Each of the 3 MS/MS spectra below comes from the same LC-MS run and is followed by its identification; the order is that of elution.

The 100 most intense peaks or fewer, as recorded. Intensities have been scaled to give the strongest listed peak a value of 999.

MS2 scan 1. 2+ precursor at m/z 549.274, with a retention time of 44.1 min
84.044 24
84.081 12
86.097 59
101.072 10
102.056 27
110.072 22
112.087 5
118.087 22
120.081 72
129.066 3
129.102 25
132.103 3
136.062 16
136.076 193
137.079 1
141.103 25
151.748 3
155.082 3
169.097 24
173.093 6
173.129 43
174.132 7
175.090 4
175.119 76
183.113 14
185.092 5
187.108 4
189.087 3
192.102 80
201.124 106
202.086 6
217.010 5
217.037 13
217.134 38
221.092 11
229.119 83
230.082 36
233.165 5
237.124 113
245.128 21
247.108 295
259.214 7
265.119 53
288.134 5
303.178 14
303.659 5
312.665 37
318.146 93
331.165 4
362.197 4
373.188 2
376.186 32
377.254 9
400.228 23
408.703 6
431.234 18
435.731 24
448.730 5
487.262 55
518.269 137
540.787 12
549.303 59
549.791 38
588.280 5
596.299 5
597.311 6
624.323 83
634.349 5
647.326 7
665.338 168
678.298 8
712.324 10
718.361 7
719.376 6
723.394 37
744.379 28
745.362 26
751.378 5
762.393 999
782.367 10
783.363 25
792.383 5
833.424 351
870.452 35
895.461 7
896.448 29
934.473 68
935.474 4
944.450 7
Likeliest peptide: YTAPFSQQR
Confidence in the match: almost certain
Mods: none
Molecular formula: C49H72N14O15
Protein: Anoctamin-4 (ANO4, Q32M45)
Residues: 234-242
Residues the ladder does not order: none
What each peak is: 84.044: imm Q-17 | 101.072: imm Q | 112.087: imm R-17 | 120.081: imm F | 136.076: imm Y | 137.079: imm Y+i | 141.103: int AP-28 | 155.082: int TA-18 | 169.097: int AP | 173.093: int TA | 175.119: y1 | 217.134: int PF-28 | 237.124: a2 | 245.128: int PF | 247.108: b2-18 | 265.119: b2 | 303.178: y2 | 318.146: b3-18 | 373.188: y6-17^2 | 408.703: y7-17^2 | 431.234: y3 | 518.269: y4 | 588.280: int PFSQQ | 647.326: y5-18 | 665.338: y5 | 744.379: y6-18 | 745.362: y6-17 | 762.393: y6 | 833.424: y7 | 934.473: y8 | 935.474: y8+i

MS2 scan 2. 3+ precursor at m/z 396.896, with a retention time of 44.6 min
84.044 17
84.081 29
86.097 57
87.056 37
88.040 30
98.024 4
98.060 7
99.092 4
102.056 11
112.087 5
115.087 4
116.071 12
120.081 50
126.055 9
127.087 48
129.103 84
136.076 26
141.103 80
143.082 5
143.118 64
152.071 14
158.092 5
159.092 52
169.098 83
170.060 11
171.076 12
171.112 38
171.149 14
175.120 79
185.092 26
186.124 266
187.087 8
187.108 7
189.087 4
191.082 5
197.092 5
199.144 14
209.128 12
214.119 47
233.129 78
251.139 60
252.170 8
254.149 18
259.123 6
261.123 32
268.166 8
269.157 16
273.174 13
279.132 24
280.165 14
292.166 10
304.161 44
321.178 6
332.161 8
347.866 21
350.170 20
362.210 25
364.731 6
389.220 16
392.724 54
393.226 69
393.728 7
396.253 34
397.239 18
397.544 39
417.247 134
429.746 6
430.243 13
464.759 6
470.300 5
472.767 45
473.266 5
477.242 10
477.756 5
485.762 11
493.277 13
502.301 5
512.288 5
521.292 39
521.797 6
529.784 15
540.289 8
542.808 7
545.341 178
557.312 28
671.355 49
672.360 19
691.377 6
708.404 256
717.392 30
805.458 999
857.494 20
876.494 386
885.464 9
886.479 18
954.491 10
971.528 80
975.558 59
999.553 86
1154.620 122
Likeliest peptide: NVVAPYKIER
Confidence in the match: almost certain
Mods: none
Molecular formula: C54H89N15O15
Protein: Protein FAN (NSMAF, Q92636)
Residues: 119-128
Residues the ladder does not order: N1-V2
What each peak is: 84.044: imm E-18 | 84.081: imm K-17 | 86.097: imm L/I | 87.056: a1 | 102.056: imm E | 112.087: imm R-17 | 136.076: imm Y | 141.103: int AP-28 | 143.118: int VA-28 | 158.092: y1-17 | 169.098: int AP | 171.112: int VA | 171.149: int VV-28 | 175.120: y1 | 186.124: a2 | 197.092: b2-17 | 199.144: int VV | 209.128: y3^2 | 214.119: b2 | 233.129: int PY-28 | 261.123: int PY | 268.166: int VAP | 273.174: y4^2 | 292.166: int YK | 304.161: y2 | 332.161: int APY | 389.220: int PYK | 417.247: y3 | 429.746: y7-18^2 | 502.301: int PYKI | 545.341: y4 | 691.377: y5-17 | 708.404: y5 | 805.458: y6 | 876.494: y7 | 975.558: y8

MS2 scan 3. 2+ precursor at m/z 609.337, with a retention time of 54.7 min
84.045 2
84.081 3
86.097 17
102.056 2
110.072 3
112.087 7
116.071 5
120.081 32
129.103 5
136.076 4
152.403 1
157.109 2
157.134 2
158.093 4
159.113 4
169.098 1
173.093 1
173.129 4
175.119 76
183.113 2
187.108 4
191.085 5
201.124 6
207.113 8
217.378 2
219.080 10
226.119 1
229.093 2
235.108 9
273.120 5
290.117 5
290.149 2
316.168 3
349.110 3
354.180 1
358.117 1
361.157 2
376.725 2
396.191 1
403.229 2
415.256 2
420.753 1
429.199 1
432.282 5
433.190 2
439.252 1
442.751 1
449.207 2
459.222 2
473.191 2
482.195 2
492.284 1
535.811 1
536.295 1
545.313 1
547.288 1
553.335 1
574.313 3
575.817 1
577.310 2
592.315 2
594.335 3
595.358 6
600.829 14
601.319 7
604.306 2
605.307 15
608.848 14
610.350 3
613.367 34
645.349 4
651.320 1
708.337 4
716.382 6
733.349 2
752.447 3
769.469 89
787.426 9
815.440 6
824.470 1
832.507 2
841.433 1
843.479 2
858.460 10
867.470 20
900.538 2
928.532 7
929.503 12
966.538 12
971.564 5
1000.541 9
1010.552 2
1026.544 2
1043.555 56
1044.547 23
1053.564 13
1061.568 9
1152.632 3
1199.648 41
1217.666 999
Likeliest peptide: FSVDRPIIDR
Confidence in the match: highly likely
Mods: none
Molecular formula: C54H88N16O16
Protein: SERPINE1 mRNA-binding protein 1 (SERBP1, Q8NC51)
Residues: 151-160
Residues the ladder does not order: F1-S2, P6-I7
What each peak is: 86.097: imm L/I | 112.087: imm R-17 | 120.081: imm F | 157.109: y1-18 | 158.093: y1-17 | 175.119: y1 | 207.113: a2 | 235.108: b2 | 273.120: y2-17 | 290.149: y2 | 316.168: b3-18 | 376.725: y6-17^2 | 403.229: y3 | 442.751: y7^2 | 449.207: b4 | 492.284: y8^2 | 577.310: a5 | 595.358: y5-18 | 600.829: p-17^2 | 605.307: b5 | 613.367: y5 | 752.447: y6-17 | 769.469: y6 | 815.440: b7 | 867.470: y7-17 | 900.538: a8 | 928.532: b8 | 966.538: y8-17 | 1043.555: b9 | 1053.564: y9-17 | 1217.666: p

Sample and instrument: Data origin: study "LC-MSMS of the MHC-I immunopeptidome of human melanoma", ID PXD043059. Sample source (organism): Homo sapiens. Proteolytic digestion was not part of the sample preparation. Acquisition was done on orbitrap.